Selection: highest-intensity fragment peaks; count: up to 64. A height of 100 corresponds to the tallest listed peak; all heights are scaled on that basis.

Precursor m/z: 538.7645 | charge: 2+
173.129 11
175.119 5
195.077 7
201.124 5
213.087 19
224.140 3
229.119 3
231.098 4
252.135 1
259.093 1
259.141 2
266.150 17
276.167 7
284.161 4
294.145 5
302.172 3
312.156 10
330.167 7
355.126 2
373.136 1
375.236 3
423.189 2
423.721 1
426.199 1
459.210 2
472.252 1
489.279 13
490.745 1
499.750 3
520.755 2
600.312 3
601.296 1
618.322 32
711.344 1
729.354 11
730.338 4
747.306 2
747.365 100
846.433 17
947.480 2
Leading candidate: [Acetyl]-STVEENVTR, 0.99
Mods: acetylation on the N-terminus
Molecular formula: C43H73N13O19
Intensity explained: 85%
Backbone bonds with an ion: 8 of 8
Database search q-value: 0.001
Order not shown by the fragments: none
What each peak is: 747.365 is y6 | 618.322 is y5 | 213.087 is b2-H2O | 846.433 is y7 | 489.279 is y4 | 173.129 is internal TV-CO | 729.354 is y6-H2O | 312.156 is b3-H2O | 276.167 is y2 | 330.167 is b3 | 201.124 is internal TV | 175.119 is y1 | 730.338 is y6-NH3 | 231.098 is b2 | 375.236 is y3 | 302.172 is a3 | 600.312 is y5-H2O | 229.119 is internal VE | 947.480 is y8 | 459.210 is b4 | 259.141 is y2-NH3 | 355.126 is internal EEN-H2O | 373.136 is internal EEN | 601.296 is y5-NH3 | 472.252 is y4-NH3 | 259.093 is internal EE | 423.721 is y7++

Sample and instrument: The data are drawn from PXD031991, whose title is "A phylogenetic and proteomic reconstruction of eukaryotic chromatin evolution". enzyme=trypsin. Instrument and fragmentation method: Orbitrap Fusion Lumos, HCD.